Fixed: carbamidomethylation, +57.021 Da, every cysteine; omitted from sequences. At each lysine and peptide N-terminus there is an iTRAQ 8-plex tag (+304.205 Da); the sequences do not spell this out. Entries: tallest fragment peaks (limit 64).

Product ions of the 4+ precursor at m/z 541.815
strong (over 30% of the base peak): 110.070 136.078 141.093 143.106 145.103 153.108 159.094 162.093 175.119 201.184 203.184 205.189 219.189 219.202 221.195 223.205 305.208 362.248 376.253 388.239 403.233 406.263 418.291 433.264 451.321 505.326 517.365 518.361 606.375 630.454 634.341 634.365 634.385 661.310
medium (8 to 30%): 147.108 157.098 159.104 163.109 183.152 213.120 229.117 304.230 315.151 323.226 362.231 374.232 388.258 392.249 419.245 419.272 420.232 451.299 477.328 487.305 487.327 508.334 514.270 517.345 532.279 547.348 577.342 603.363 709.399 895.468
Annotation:
175.12,y1 +R
403.23,y3 +VE
532.28,y4 +E
661.31,y5 +E
709.40,y9++
406.26,b1 +T
505.33,b2 +V
634.37,b3 +E
514.27,y4-H2O
487.33,b2-H2O
477.33,a2
606.38,a3
Suggested sequence: TVELPLNKEEVER
Match confidence: 0.99
Intensity explained: 21%; Bond coverage: 8 of 12; Organism: Felis catus; Observed mass: 2163.231 Da; Stretches of unproven order: P5-K8, V11-E12

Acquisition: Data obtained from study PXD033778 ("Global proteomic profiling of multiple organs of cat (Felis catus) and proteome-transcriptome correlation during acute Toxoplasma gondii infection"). The sample derives from Felis catus. Sample details: time: 7 days post-infection. Enzymatic digestion was performed using trypsin. Analysis was carried out on TripleTOF 5600.